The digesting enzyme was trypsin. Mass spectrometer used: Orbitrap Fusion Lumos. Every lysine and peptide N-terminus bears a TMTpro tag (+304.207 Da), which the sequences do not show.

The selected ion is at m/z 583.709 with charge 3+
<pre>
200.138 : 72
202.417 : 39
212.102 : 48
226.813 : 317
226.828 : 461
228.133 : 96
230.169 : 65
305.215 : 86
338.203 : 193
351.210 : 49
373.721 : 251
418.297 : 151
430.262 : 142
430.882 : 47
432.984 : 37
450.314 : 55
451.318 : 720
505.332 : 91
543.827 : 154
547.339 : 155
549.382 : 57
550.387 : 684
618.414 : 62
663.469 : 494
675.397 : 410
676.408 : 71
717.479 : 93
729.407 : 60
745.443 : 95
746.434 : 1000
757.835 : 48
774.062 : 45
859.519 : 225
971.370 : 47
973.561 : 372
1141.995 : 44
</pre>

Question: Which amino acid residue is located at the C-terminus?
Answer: The residue is lysine (K).

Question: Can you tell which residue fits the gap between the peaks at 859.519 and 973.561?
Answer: Taking the difference yields 114.042, in agreement with asparagine (N), residue mass 114.043.

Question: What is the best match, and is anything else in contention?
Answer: IEQAINILVK
Confidence: secure, 99%

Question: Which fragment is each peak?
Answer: 200.138: internal IN-CO, 228.133: internal IN, 305.215: cleaved tag, 418.297: b1, 451.318: y1, 547.339: b2, 550.387: y2, 663.469: y3, 675.397: b3, 729.407: b4-NH3, 746.434: b4, 859.519: b5, 973.561: b6

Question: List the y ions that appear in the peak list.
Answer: y1, y2 and y3.

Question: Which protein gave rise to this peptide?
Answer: Putative regulatory protein (Bd2879, Q6MJA2), residues 174 to 183.

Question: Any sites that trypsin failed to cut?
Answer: Zero.